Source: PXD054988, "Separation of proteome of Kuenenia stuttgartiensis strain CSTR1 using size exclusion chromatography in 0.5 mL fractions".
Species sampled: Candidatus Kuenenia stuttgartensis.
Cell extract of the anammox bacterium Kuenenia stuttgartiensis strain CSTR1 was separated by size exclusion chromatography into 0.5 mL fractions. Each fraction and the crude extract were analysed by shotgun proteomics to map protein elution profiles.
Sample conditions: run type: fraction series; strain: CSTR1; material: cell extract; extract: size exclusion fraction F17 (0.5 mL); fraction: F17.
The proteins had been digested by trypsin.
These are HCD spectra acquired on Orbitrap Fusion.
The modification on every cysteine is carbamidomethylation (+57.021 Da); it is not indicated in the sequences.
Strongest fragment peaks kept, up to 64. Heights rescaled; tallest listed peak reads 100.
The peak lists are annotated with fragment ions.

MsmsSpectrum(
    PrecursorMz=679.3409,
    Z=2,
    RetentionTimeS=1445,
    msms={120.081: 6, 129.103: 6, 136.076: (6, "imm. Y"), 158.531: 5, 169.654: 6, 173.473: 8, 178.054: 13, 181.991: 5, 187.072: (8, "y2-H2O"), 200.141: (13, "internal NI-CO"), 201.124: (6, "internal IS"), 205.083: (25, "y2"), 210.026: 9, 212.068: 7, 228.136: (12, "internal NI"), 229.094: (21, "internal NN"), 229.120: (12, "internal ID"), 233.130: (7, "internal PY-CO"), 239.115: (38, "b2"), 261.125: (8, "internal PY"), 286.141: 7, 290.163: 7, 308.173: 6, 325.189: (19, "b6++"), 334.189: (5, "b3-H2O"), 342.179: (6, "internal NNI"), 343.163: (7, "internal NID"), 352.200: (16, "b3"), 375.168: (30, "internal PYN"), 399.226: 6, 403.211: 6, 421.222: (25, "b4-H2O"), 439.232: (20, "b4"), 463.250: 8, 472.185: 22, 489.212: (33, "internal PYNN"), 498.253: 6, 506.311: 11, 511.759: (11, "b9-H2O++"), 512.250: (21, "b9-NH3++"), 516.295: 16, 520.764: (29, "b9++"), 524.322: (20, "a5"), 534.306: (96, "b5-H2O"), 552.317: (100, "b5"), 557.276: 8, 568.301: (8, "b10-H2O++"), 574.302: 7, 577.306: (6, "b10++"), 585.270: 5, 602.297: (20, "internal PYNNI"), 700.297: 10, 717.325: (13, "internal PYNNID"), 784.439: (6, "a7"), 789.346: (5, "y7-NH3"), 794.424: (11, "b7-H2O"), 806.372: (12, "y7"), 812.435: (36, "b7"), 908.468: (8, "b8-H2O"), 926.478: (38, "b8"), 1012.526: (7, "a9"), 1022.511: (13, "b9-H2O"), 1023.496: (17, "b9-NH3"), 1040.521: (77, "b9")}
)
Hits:
  HTISLPYNNIDA | 99%
Modifications: none
Calculated monoisotopic mass: 1356.6674 Da
Share of listed intensity explained: 82%
Cleavages seen: 9 of 11
Source protein: Glutamate-1-semialdehyde 2,1-aminomutase (hemL, Q1Q3G1)
Cleavage: one end was not made by the enzyme